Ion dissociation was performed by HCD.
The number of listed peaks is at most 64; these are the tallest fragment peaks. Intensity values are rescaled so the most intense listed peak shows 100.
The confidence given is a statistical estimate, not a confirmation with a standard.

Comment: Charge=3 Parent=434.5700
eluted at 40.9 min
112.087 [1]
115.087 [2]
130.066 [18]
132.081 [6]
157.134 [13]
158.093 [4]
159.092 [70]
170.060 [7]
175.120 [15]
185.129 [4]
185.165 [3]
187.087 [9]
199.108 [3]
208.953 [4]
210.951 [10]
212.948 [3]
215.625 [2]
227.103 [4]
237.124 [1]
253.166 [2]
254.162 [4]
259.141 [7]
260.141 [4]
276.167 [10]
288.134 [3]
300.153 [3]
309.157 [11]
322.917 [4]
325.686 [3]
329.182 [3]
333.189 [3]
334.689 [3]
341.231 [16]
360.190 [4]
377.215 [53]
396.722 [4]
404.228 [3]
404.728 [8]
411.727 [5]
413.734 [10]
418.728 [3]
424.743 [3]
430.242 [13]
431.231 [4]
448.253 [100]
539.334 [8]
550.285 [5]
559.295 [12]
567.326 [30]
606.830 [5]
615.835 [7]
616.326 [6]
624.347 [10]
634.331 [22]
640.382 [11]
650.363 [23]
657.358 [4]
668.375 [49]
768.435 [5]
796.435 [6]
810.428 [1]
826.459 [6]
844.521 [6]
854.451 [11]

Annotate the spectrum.
175.120 (y1) | 276.167 (y2) | 377.215 (y3) | 448.253 (y4) | 634.331 (y5) | 559.295 (y9^2) | 615.835 (y10^2) | 185.129 (b2) | 341.231 (b3) | 567.326 (b5) | 668.375 (b6) | 334.689 (b6^2) | 854.451 (b7) | 158.093 (y1-NH3) | 259.141 (y2-NH3) | 360.190 (y3-NH3) | 430.242 (y4-H2O) | 431.231 (y4-NH3) | 215.625 (y4-H2O^2) | 616.326 (y5-H2O) | 309.157 (y5-NH3^2) | 550.285 (y9-H2O^2) | 606.830 (y10-H2O^2) | 650.363 (b6-H2O) | 325.686 (b6-H2O^2) | 418.728 (b7-H2O^2) | 157.134 (a2) | 539.334 (a5) | 640.382 (a6) | 826.459 (a7) | 199.108 (int PE-CO) | 227.103 (int PE) | 254.162 (int RP) | 260.141 (int TW-CO) | 288.134 (int TW) | 112.087 (Imm-R-NH3) | 159.092 (Imm-W)

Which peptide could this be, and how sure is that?
ALRPETWATTR (99%)

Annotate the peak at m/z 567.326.
It is b5 at m/z 567.326: the first 5 residues (ALRPE), charge 1+.